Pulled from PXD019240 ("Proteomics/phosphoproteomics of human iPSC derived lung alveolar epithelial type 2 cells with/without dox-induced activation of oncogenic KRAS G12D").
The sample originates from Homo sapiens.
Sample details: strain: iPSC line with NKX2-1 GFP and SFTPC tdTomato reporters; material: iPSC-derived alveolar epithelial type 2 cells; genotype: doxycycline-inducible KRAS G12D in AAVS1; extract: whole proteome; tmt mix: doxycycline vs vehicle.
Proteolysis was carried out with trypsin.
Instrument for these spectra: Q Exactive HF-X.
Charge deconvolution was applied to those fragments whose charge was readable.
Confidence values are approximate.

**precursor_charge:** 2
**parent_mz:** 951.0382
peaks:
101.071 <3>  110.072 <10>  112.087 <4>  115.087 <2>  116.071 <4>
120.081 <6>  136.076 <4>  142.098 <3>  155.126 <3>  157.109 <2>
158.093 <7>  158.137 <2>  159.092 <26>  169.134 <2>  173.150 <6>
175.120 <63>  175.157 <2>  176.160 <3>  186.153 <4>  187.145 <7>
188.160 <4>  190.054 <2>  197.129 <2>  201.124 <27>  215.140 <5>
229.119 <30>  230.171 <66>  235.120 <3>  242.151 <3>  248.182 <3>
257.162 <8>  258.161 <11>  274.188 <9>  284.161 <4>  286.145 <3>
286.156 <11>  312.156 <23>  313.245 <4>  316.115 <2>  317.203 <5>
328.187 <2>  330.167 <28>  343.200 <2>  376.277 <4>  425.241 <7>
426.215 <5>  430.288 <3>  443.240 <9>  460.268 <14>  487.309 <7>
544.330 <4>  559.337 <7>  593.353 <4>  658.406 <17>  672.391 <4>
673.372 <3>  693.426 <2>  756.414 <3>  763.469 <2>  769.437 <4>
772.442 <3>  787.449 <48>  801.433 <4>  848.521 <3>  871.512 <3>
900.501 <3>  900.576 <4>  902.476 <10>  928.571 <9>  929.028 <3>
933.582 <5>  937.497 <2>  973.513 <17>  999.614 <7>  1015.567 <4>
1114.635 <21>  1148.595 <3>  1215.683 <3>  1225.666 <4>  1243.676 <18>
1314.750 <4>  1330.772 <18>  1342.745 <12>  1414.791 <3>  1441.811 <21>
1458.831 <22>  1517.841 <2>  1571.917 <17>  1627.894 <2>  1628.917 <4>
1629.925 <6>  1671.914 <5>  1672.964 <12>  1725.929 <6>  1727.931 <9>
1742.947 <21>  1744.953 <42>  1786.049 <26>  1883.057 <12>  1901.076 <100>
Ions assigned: 1901.076 (p), 230.171 (intact tag), 175.120 (y1), 787.449 (y6), 229.119 (b2), 330.167 (b3), 201.124 (a2), 159.092 (imm(W)), 1786.049 (y13), 312.156 (b3-H2O), 1458.831 (y10), 1441.811 (b11), 1114.635 (b8), 1330.772 (y9), 1243.676 (b9), 1571.917 (y11), 658.406 (y5), 973.513 (y8), 460.268 (y3), 1342.745 (b10), 1672.964 (y12), 258.161 (internal VW-CO), 286.156 (internal VW), 902.476 (y7), 443.240 (y3-NH3), 928.571 (b6), 274.188 (y2), 257.162 (y2-NH3), 158.093 (y1-NH3), 559.337 (y4), 425.241 (b4-H2O), 999.614 (b7), 187.145 (internal LT-CO), 215.140 (internal LT), 672.391 (internal QK(tmt)AD), 112.087 (imm(R-NH3)), 544.330 (internal K(tmt)AD), 1314.750 (a10), 1225.666 (b9-H2O), 900.576 (a6), 769.437 (y6-H2O), 1215.683 (a9), 101.071 (imm(Q)), 673.372 (internal K(tmt)ADE), 242.151 (internal IQ), 328.187 (internal EVV), 157.109 (y1-H2O), 316.115 (internal ADE), 1627.894 (b12), 343.200 (internal TIQ), 197.129 (internal LT-H2O)
First choice: DLTIQK(tmt)ADEVVWVR
Confidence in the match: 0.99
Elemental formula: C83[13C]4H142N21[15N]O25; Calculated mass: 1900.0621 Da; Precursor mass error: -0.1 ppm; Bonds covered: 13 of 13; Protein's organism: Homo sapiens; Measured neutral mass: 1900.062 Da; Stretches of unproven order: none